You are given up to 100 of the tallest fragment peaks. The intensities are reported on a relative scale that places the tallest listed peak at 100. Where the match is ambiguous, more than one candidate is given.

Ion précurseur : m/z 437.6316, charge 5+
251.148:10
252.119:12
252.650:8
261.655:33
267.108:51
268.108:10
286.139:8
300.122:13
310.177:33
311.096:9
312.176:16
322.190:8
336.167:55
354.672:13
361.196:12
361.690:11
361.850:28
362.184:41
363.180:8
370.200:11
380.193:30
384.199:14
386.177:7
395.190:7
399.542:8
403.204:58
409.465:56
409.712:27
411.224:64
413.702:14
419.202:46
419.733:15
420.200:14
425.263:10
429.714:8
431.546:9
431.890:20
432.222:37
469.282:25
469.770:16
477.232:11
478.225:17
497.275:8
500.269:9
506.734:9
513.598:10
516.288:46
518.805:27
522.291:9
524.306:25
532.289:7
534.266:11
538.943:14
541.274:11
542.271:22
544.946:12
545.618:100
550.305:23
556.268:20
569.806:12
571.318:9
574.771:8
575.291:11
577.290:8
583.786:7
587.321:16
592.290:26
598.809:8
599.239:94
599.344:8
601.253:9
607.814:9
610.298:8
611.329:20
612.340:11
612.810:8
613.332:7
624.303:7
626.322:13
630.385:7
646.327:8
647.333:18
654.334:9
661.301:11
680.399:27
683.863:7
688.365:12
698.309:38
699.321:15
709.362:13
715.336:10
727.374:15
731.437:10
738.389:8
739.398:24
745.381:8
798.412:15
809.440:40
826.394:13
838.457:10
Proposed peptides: {"EHLGLPDRDDVKEGVITYK": "almost certain, 99%"}
Theoretical neutral mass: 2183.1222 Da | Mass error: -0.3 ppm | Share of listed intensity explained: 34% | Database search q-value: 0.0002 | From protein: Phosphomethylpyrimidine synthase (thiC, Q1D4L3) | Organism: Myxococcus xanthus | Observed mass: 2183.122 Da | Residues whose order the peaks leave open: E1-H2, G4-L5, P6-D10, G14-V15, Y18-K19
Peaks accounted for: {"b(2)": 267.11, "int. EGV": 286.14, "y(2)": 310.18, "b(3)-H2O": 362.18, "b(3)": 380.19, "y(3)": 411.22, "b(4)-H2O": 419.20, "y(9)²⁺": 518.81, "y(4)": 524.31, "b(5)-H2O": 532.29, "y(14)³⁺": 545.62, "b(10)²⁺": 574.77, "int. PDRDD": 599.24, "b(11)²⁺": 624.30, "y(6)": 680.40, "int. PDRDDV": 698.31, "y(7)": 809.44}
Probable second peptide in the scan: VFHIETALNNR (3+), giving y(3) 403.20, y(4) 516.29, b(6) 727.37, b(7) 798.41

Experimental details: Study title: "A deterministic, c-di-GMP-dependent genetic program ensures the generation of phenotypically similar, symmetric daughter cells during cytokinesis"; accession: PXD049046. Species of origin: Myxococcus xanthus. Experimental condition: material: cells; treatment: biotin 100 µM and cephalexin 35 µg/ml; time: 4 h; medium: 1% CTT liquid medium; extract: streptavidin enrichment of biotinylated proteins, on-bead tryptic digest. The proteins were cleaved with trypsin. Spectra were acquired by HCD fragmentation; the instrument was Orbitrap Exploris 480.